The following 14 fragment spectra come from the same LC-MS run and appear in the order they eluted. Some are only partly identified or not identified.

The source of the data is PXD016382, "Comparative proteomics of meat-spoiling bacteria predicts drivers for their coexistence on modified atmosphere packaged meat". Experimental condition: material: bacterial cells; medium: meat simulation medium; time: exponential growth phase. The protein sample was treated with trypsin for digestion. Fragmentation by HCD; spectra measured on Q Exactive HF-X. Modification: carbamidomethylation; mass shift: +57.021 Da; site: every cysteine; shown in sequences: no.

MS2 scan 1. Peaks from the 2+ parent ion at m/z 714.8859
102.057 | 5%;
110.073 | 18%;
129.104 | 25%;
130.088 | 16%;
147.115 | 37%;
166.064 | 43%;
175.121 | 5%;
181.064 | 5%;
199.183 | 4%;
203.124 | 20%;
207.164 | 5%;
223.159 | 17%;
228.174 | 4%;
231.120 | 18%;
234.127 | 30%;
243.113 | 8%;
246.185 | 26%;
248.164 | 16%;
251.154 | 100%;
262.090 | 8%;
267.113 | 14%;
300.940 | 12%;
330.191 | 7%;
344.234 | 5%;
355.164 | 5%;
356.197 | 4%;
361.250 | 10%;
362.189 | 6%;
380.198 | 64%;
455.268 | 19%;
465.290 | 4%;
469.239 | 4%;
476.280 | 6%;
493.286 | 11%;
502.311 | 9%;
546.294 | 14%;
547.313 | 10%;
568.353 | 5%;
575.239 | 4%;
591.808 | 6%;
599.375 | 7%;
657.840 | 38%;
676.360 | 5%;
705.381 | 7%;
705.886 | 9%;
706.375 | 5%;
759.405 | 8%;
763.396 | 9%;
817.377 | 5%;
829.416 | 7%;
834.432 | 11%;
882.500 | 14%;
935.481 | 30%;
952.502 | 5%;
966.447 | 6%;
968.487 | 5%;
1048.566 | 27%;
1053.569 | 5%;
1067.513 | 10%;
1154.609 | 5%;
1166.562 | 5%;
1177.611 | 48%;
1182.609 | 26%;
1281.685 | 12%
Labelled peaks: 102.057 -> imm E, 110.073 -> imm H, 129.104 -> y1-18, 130.088 -> y1-17, 147.115 -> y1, 223.159 -> a2, 248.164 -> y2, 251.154 -> b2, 267.113 -> internal HE, 361.250 -> y3, 362.189 -> b3-18, 380.198 -> b3, 465.290 -> a4, 476.280 -> y4, 493.286 -> b4, 547.313 -> y5, 657.840 -> y12^2, 676.360 -> y6, 705.381 -> precursor-18^2, 705.886 -> precursor-18^2+i, 763.396 -> y7, 834.432 -> y8, 935.481 -> y9, 1048.566 -> y10, 1067.513 -> b10, 1177.611 -> y11
Peptide candidates:
1) IHEITASEADITK as its M+1 isotope, 99%
Modified residues: none; Molecular formula: C61H102N16O23; Calculated monoisotopic mass: 1426.7304 Da; Protein match: LysR family transcriptional regulator (BTBSAS_80105, A0A1D2JXI8); Order not fixed by the main ion series: none

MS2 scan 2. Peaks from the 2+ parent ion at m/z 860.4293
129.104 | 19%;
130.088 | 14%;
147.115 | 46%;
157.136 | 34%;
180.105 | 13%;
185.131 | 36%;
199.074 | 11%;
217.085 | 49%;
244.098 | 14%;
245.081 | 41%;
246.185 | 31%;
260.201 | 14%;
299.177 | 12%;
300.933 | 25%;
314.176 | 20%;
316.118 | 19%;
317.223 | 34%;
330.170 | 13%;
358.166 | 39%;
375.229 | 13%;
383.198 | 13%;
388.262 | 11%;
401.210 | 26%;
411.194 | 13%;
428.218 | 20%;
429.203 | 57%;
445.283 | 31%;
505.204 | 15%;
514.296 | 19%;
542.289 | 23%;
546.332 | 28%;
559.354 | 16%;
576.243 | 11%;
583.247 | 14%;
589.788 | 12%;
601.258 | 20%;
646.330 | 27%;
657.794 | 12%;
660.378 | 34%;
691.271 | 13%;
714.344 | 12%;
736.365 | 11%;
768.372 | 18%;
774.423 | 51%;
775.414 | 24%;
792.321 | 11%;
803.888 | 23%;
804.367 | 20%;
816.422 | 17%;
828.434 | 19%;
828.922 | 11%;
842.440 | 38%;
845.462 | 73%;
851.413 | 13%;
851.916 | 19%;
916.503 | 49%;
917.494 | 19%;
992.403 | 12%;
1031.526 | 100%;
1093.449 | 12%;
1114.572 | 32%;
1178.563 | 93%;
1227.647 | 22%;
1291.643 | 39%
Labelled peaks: 129.104 -> y1-18, 130.088 -> y1-17, 147.115 -> y1, 157.136 -> a2, 185.131 -> b2, 217.085 -> internal N[+0.9840]E-28, 245.081 -> internal N[+0.9840]E, 246.185 -> y2, 299.177 -> internal GAAV, 316.118 -> internal AN[+0.9840]E, 317.223 -> y3, 358.166 -> internal N[+0.9840]EI, 388.262 -> y4, 401.210 -> a4, 411.194 -> b4-18, 429.203 -> b4, 445.283 -> y5, 505.204 -> internal N[+0.9840]EIM[+15.9949], 514.296 -> a5, 542.289 -> b5, 546.332 -> y6, 589.788 -> y12^2, 646.330 -> y13^2, 660.378 -> y7, 736.365 -> y15-64^2, 768.372 -> y15^2, 774.423 -> y8, 803.888 -> y16^2, 828.434 -> y9-17, 845.462 -> y9, 851.413 -> precursor-18^2, 851.916 -> precursor-17^2, 916.503 -> y10, 1031.526 -> y11, 1114.572 -> y12-64, 1178.563 -> y12, 1227.647 -> y13-64, 1291.643 -> y13
Peptide candidates:
1) LAN[+0.9840]EIM[+15.9949]DAANNTGAAVK, 65%

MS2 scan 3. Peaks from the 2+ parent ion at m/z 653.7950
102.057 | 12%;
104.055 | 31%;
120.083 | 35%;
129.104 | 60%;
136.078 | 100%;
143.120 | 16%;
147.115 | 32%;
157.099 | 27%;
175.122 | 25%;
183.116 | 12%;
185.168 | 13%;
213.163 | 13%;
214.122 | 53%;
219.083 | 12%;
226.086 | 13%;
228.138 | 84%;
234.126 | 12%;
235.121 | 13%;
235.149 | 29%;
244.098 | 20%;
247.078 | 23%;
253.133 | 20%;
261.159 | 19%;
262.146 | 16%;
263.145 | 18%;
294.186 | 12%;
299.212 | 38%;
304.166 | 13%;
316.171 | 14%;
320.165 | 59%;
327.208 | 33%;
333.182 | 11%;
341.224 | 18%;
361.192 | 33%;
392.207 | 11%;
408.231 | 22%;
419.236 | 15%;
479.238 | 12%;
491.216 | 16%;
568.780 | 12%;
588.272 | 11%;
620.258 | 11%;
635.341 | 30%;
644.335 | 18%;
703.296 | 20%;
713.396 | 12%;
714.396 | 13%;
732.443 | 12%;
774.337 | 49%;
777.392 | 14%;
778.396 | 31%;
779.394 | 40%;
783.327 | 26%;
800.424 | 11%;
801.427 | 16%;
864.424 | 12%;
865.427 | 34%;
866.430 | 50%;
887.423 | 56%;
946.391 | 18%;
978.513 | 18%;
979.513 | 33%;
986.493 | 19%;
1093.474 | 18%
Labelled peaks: 102.057 -> imm E, 120.083 -> imm F, 129.104 -> y1-18, 136.078 -> imm Y, 147.115 -> y1, 214.122 -> b2, 261.159 -> y2, 361.192 -> b3, 491.216 -> y4, 620.258 -> y5, 783.327 -> y6, 946.391 -> y7
Peptide candidates:
1) VNFYYEN[+0.9840]DNK, 50%
2) VNFYYENDN[+0.9840]K, 45%
Same sequence; the site is what is uncertain.
Protein match: Uncharacterized protein (CNY62_02905, A0A291BW23)

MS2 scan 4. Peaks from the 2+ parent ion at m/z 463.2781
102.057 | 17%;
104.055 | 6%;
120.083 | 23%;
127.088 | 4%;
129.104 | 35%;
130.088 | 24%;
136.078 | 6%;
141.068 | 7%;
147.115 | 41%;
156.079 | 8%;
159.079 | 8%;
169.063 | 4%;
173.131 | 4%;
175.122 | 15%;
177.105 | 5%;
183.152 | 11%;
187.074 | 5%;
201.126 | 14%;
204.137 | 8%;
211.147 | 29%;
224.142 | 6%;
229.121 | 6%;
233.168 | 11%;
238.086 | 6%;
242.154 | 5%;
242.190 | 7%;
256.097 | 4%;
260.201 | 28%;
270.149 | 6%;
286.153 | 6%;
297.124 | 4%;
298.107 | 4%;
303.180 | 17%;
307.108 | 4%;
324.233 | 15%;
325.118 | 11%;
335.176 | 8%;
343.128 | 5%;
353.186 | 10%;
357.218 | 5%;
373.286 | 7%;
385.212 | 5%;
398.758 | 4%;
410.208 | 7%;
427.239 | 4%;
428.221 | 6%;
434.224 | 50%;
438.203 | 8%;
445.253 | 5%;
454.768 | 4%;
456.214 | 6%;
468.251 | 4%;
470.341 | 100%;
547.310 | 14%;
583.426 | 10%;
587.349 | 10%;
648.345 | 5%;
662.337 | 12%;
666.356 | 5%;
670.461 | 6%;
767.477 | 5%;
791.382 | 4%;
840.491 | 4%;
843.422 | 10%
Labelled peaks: 102.057 -> imm E, 129.104 -> y1-18, 130.088 -> y1-17, 147.115 -> y1, 159.079 -> a2, 169.063 -> b2-18, 187.074 -> b2, 238.086 -> b3-18, 242.190 -> y2-18, 256.097 -> b3, 260.201 -> y2, 270.149 -> internal S[-18.0106]SI, 324.233 -> internal IPL, 325.118 -> b4-18, 343.128 -> b4, 373.286 -> y3, 428.221 -> a5, 438.203 -> b5-18, 454.768 -> precursor-17^2, 456.214 -> b5, 470.341 -> y4, 583.426 -> y5, 648.345 -> b7-18, 666.356 -> b7, 670.461 -> y6
Peptide candidates:
1) GES[-18.0106]SIPLIK, 60%
2) GE[-18.0106]SSIPLIK, 25%
Same sequence; the site is what is uncertain.

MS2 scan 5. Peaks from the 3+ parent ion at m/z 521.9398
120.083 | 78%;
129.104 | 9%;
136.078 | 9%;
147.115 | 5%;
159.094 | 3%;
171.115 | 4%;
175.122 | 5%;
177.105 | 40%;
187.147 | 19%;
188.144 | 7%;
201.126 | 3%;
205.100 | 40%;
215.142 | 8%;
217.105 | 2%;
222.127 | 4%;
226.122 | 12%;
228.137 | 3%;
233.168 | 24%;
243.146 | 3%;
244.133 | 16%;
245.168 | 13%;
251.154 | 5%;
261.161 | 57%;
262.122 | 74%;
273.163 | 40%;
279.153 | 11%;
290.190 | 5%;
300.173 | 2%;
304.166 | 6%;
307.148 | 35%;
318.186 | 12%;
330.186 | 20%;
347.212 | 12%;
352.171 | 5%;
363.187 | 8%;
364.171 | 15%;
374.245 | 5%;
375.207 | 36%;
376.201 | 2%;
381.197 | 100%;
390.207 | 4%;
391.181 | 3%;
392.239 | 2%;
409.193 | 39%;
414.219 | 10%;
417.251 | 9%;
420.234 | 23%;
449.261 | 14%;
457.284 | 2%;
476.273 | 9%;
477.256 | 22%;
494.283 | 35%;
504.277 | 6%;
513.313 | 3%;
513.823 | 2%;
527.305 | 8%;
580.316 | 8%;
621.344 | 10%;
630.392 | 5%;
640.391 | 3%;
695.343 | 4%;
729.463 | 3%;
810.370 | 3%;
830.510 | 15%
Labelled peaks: 136.078 -> imm Y, 175.122 -> y1, 251.154 -> b2, 304.166 -> y2, 414.219 -> b3, 417.251 -> y3, 527.305 -> b4, 580.316 -> y4, 640.391 -> b5, 695.343 -> y5, 810.370 -> y6
Peptide candidates:
1) LHYLINN[+0.9840]DYIER, 80%
2) LHYLIN[+0.9840]NDYIER, 10%
Same sequence; the site is what is uncertain.

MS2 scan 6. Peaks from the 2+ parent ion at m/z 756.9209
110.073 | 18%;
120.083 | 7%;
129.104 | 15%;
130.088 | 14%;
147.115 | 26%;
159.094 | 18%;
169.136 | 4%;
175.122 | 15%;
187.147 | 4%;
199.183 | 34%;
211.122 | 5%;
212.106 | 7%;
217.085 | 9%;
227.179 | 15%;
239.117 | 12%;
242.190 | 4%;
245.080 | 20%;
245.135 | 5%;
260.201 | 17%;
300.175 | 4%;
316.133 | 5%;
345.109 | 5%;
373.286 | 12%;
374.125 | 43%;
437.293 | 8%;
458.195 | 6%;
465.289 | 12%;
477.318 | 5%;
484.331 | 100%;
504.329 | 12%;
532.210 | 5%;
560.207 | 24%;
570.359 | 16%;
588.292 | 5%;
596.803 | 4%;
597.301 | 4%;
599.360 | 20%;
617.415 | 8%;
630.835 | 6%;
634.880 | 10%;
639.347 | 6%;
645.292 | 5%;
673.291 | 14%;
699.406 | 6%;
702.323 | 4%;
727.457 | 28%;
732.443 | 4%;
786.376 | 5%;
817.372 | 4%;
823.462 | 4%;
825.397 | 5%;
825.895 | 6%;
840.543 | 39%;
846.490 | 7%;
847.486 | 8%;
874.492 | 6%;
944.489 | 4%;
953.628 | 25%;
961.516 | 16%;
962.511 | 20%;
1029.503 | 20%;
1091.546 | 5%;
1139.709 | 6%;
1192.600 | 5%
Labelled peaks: 159.094 -> imm W, 175.122 -> y1, 199.183 -> internal LL-28, 217.085 -> a2, 227.179 -> internal LL, 242.190 -> internal LK, 245.080 -> b2, 300.175 -> internal WL, 316.133 -> internal EW, 374.125 -> b3, 477.318 -> y8^2, 484.331 -> y4, 532.210 -> a4, 560.207 -> b4, 570.359 -> y9^2, 599.360 -> y5, 634.880 -> y10^2, 673.291 -> b5, 699.406 -> y11^2, 727.457 -> y6, 786.376 -> b6, 840.543 -> y7, 953.628 -> y8, 1029.503 -> b8, 1139.709 -> y9
Peptide candidates:
1) DEEWLLKDPIVR, 99%
Modified residues: none; Molecular formula: C69H109N17O21; Calculated monoisotopic mass: 1511.7984 Da; Precursor mass error: +19.1 ppm; Protein match: Pyruvate dehydrogenase E1 component subunit alpha (pdhA, A0A1D2LH44); Order not fixed by the main ion series: P9-V11

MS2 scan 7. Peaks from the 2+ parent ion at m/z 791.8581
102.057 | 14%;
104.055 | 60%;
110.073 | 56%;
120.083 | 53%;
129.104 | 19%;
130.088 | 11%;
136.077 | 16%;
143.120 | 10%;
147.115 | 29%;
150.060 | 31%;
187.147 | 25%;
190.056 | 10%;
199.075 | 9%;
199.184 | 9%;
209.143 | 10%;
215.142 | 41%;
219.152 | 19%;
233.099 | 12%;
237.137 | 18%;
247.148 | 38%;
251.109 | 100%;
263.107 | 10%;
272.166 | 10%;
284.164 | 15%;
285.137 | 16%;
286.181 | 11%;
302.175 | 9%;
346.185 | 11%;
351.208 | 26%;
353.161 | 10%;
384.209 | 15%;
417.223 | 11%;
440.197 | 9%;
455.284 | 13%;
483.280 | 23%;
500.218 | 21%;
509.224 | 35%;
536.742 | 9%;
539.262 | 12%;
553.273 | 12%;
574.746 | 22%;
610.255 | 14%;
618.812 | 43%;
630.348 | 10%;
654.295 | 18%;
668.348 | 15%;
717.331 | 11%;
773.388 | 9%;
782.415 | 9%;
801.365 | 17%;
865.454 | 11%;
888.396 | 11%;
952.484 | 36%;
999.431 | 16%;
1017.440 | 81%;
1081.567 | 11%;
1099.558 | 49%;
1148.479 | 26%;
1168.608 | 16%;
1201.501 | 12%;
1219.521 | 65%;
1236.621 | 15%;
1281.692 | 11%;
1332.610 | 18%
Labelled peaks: 102.057 -> imm E, 104.055 -> imm M, 110.073 -> imm H, 120.083 -> imm F, 150.060 -> y1, 187.147 -> internal LT-28, 215.142 -> internal LT, 233.099 -> y2-18, 251.109 -> y2, 263.107 -> internal DF, 286.181 -> internal ALT, 346.185 -> y3-18, 353.161 -> b4, 417.223 -> y4-18, 440.197 -> b5, 500.218 -> b10-18^2, 509.224 -> b10^2, 539.262 -> b6, 574.746 -> b11^2, 654.295 -> b7, 717.331 -> b14^2, 801.365 -> b8, 888.396 -> b9, 999.431 -> b10-18, 1017.440 -> b10, 1148.479 -> b11, 1201.501 -> b12-18, 1219.521 -> b12, 1332.610 -> b13
Peptide candidates:
1) SAGHSVDFSEMALTM, 99%
Modified residues: none; Molecular formula: C66H103N17O24S2; Calculated monoisotopic mass: 1581.6803 Da; Precursor mass error: +13.5 ppm; Protein match: Global transcriptional regulator CodY (codY, A0A1D2KW56); Order not fixed by the main ion series: S1-H4

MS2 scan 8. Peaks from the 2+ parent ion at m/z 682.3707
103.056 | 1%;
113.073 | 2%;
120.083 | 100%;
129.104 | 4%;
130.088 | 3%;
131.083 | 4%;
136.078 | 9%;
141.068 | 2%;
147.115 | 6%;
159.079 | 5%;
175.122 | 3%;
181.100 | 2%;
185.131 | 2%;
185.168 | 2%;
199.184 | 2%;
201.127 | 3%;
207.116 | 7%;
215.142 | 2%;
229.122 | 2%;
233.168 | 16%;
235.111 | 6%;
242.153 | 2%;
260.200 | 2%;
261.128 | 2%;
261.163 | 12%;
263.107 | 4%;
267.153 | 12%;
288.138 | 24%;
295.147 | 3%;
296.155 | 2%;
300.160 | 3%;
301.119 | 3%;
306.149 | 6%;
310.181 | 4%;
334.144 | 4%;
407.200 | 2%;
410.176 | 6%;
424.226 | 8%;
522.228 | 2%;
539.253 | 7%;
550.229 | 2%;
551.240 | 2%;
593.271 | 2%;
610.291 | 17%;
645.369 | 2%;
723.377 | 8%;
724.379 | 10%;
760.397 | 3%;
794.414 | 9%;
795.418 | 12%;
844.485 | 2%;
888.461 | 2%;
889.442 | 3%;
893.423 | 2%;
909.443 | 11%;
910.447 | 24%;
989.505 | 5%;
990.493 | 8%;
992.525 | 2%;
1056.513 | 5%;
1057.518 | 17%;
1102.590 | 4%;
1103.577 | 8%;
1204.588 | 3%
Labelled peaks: 120.083 -> imm F, 175.122 -> y1, 233.168 -> a2, 261.163 -> b2, 645.369 -> y5, 760.397 -> y6, 889.442 -> y7, 990.493 -> y8, 1103.577 -> y9
Peptide candidates:
1) FLLTEN[+0.9840]ELLDR, 80%

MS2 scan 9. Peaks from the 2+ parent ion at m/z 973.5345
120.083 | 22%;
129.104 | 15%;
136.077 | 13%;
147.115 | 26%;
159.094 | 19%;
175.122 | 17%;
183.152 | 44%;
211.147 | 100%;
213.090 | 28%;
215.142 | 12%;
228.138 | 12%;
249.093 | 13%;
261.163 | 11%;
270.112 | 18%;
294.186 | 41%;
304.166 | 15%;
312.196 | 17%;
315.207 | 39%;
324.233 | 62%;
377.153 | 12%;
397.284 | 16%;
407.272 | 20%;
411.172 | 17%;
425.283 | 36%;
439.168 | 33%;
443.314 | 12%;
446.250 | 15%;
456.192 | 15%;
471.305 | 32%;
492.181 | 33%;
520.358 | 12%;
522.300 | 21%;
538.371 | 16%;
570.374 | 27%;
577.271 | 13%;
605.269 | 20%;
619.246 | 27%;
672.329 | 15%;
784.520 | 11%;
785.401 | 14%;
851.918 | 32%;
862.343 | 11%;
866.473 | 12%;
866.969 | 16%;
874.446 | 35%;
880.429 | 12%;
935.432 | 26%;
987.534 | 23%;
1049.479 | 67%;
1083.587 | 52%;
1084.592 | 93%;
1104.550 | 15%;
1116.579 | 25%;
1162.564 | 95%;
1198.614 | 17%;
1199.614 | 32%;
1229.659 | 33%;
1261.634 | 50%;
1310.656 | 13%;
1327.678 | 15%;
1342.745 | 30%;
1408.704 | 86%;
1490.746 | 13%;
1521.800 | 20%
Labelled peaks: 120.083 -> imm F, 136.077 -> imm Y, 175.122 -> y1, 215.142 -> b2, 294.186 -> b3-18, 304.166 -> y2, 312.196 -> b3, 324.233 -> internal PLI, 397.284 -> a4, 407.272 -> b4-18, 425.283 -> b4, 471.305 -> internal PLIF, 520.358 -> b5-18, 538.371 -> b5, 570.374 -> internal PLIFV, 866.473 -> y15^2, 866.969 -> y15^2+i, 935.432 -> y8, 1049.479 -> y9, 1162.564 -> y10, 1261.634 -> y11, 1408.704 -> y12, 1521.800 -> y13
Peptide candidates:
1) LTPLIFVINN[-17.0265]NGYTVER, 35%
2) LTPLIFVINNN[-17.0265]GYTVER, 35%
Same sequence; the site is what is uncertain.

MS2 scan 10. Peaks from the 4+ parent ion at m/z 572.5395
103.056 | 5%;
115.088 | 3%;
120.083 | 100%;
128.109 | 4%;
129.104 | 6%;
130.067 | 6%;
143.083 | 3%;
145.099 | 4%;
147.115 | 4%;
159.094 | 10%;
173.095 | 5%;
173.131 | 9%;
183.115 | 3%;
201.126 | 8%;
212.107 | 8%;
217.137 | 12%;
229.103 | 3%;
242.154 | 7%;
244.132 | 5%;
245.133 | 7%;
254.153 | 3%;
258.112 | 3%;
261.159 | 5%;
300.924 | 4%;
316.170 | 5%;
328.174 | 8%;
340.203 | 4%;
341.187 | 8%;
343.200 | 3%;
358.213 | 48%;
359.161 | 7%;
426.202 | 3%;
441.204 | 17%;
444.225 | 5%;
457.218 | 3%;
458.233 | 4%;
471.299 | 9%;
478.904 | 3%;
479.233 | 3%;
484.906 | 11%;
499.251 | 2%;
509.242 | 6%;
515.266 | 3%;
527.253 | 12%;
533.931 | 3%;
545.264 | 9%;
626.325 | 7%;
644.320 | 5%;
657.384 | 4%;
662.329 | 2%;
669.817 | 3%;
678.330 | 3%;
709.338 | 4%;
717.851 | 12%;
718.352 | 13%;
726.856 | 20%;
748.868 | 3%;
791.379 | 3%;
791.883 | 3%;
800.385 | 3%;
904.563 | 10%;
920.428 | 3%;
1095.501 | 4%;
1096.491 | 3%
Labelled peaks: 115.088 -> internal AA-28, 120.083 -> imm F, 129.104 -> y1-18, 143.083 -> internal AA, 145.099 -> internal TA-28, 147.115 -> y1, 159.094 -> imm W, 173.095 -> internal TA, 173.131 -> a2, 183.115 -> b2-18, 201.126 -> b2, 212.107 -> internal PN, 217.137 -> internal FP-28, 244.132 -> y2-17, 245.133 -> internal FP, 254.153 -> b3-18, 258.112 -> internal AAD, 261.159 -> y2, 316.170 -> internal PFA, 340.203 -> y3-18, 341.187 -> y3-17, 343.200 -> b4, 358.213 -> y3, 359.161 -> internal TAAD, 458.233 -> b5, 471.299 -> y4, 515.266 -> internal PFAQA, 527.253 -> y9^2, 545.264 -> b6, 626.325 -> b7-18, 657.384 -> y5, 748.868 -> y13^2
Peptide candidates:
1) VTAADSVFPFAQAETAWLPNK + an aluminium ion in place of three protons (+23.958 Da) (site open), 90%
Protein match: Alpha-ketoacid dehydrogenase subunit beta (pdhB, A0A1D2LSI4)

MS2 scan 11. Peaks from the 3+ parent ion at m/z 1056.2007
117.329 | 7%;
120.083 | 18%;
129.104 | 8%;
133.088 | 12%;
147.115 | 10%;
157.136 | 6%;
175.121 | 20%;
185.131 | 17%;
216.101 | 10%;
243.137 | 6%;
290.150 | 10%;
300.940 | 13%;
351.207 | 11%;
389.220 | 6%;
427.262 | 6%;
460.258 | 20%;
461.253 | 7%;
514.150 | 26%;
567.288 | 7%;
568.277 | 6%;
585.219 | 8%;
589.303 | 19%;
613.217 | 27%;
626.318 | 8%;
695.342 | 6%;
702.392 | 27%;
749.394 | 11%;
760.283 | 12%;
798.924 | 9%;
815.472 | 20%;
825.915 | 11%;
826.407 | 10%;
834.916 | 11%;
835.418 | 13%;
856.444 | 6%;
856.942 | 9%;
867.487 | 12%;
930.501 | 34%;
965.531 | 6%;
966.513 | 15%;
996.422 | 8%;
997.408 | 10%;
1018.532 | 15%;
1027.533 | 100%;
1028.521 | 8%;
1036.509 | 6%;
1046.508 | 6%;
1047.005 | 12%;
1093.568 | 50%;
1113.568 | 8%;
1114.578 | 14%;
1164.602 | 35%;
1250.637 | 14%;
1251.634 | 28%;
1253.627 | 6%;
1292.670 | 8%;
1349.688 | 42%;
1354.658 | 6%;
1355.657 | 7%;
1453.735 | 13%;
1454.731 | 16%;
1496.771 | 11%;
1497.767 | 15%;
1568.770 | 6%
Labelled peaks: 120.083 -> imm F, 157.136 -> a2, 175.121 -> y1, 185.131 -> b2, 216.101 -> internal NT, 243.137 -> internal LE, 290.150 -> y2, 389.220 -> y3, 427.262 -> b4, 460.258 -> y4, 589.303 -> y5, 702.392 -> y6, 815.472 -> y7, 825.915 -> b15-18^2, 826.407 -> b15-17^2, 834.916 -> b15^2, 835.418 -> b15^2+i, 867.487 -> b8, 930.501 -> y8, 1036.509 -> b19^2, 1164.602 -> y10, 1253.627 -> b11, 1292.670 -> y11, 1349.688 -> y12, 1354.658 -> b12, 1355.657 -> b12+i, 1453.735 -> b13, 1454.731 -> b13+i, 1496.771 -> y13, 1497.767 -> y13+i
Peptide candidates:
1) IALEFVGHPECTVNTFGQAYDIIEAVDR as its M+2 isotope, 98%
Modified residues: only the fixed ones; Molecular formula: C141H214N36O45S; Calculated monoisotopic mass: 3163.5285 Da; Order not fixed by the main ion series: I1-A2, L3-E4, F5-H8, P9-C11, N14-T15

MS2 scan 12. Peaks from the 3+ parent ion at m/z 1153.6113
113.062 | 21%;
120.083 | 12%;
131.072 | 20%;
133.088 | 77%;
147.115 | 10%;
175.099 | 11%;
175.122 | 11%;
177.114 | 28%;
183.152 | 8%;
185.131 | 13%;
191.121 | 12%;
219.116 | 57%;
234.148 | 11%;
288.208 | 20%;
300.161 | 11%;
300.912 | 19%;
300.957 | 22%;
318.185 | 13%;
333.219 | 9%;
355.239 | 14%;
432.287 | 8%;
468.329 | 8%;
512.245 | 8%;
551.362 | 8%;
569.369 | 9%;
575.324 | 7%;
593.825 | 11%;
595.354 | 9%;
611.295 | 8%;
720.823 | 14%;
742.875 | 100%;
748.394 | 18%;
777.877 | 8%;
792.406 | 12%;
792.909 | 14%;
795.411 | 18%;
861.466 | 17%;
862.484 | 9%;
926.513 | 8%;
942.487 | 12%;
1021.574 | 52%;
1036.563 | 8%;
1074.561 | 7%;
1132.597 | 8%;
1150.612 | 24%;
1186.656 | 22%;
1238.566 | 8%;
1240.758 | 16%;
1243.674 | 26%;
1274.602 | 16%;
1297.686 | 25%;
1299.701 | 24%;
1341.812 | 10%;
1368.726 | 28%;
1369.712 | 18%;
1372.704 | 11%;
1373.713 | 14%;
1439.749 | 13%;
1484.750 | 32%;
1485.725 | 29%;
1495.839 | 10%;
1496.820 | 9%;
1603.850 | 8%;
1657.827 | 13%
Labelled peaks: 120.083 -> imm F, 147.115 -> y1, 185.131 -> b2, 234.148 -> y2, 333.219 -> y3, 355.239 -> b4, 432.287 -> y4, 468.329 -> b5, 551.362 -> b6-18, 569.369 -> b6, 595.354 -> y5, 792.909 -> y14-18^2, 1021.574 -> y9, 1036.563 -> b20-18^2, 1132.597 -> y10-18, 1150.612 -> y10, 1297.686 -> y11, 1299.701 -> b12, 1368.726 -> y12, 1439.749 -> y13, 1495.839 -> b14, 1603.850 -> b30-18^2
Peptide candidates:
1) IAIGLTLDEMKNPVTGTTYAAFEPTLDYVVSK as its M+1 isotope, 75%
2) IAIGLTLDEMKN[+0.9840]PVTGTTYAAFEPTLDYVVSK, 20%
Deamidation and a 13C precursor both add about 1 Da.

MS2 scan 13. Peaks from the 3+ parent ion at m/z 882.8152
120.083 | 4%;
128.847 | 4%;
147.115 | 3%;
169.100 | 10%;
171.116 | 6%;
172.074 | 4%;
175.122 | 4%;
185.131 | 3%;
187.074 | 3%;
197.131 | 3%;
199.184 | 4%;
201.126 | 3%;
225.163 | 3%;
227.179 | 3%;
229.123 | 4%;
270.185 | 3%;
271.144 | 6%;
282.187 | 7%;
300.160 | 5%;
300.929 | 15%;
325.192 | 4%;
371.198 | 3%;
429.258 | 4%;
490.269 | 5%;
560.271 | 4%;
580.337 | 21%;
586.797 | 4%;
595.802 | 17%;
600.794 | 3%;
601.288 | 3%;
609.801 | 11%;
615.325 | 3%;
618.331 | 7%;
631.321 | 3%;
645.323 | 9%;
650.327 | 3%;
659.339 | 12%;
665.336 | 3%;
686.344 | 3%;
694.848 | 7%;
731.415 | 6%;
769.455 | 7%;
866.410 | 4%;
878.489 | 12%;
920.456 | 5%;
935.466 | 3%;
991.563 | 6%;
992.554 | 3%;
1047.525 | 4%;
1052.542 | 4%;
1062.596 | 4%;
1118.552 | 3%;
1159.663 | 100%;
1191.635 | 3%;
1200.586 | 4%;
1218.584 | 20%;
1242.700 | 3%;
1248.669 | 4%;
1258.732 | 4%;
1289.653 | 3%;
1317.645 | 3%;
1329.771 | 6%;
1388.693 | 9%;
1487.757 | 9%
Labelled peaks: 120.083 -> imm F, 169.100 -> internal PA, 171.116 -> internal VA, 172.074 -> b2, 175.122 -> y1, 185.131 -> internal AL, 197.131 -> internal VP, 201.126 -> internal EV-28, 229.123 -> internal EV, 270.185 -> internal VVA, 271.144 -> b3, 282.187 -> internal PAL, 371.198 -> internal LQE, 429.258 -> internal PALF, 490.269 -> y4, 560.271 -> b11^2, 580.337 -> y10^2, 600.794 -> b12-18^2, 601.288 -> b12-17^2, 609.801 -> b12^2, 618.331 -> y5, 650.327 -> b13-18^2, 659.339 -> b13^2, 665.336 -> internal PSHTEI, 686.344 -> b14-17^2, 694.848 -> b14^2, 731.415 -> y6, 878.489 -> y7, 935.466 -> b9, 991.563 -> y8, 1062.596 -> y9, 1159.663 -> y10, 1200.586 -> b12-18, 1218.584 -> b12, 1258.732 -> y11, 1317.645 -> b13, 1329.771 -> y12, 1388.693 -> b14, 1487.757 -> b15
Peptide candidates:
1) GNVPSHTEID[-18.0106]SVVAVPALFLQEVSR, 45%
2) GNVPSHTEIDS[-18.0106]VVAVPALFLQEVSR, 30%
Same sequence; the site is what is uncertain.

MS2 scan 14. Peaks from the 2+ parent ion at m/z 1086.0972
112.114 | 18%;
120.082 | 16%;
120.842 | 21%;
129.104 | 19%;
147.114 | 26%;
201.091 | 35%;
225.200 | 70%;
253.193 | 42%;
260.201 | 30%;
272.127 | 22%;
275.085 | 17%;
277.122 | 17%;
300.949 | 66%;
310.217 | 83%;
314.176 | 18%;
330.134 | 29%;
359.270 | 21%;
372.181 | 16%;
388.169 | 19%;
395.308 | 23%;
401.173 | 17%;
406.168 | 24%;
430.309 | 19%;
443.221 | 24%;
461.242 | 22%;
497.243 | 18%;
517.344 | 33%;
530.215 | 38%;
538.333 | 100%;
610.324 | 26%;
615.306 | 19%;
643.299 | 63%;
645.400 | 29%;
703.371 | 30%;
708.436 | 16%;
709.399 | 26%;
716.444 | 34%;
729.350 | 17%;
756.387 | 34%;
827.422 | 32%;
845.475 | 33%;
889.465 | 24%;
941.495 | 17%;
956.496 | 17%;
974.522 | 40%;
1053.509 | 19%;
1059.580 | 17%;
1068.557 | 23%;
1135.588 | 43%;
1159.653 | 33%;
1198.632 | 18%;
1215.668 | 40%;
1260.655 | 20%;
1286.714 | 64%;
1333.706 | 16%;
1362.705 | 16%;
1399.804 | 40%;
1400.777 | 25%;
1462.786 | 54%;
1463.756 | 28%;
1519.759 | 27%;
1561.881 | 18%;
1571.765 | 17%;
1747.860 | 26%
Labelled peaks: none made
Peptide candidates: not identified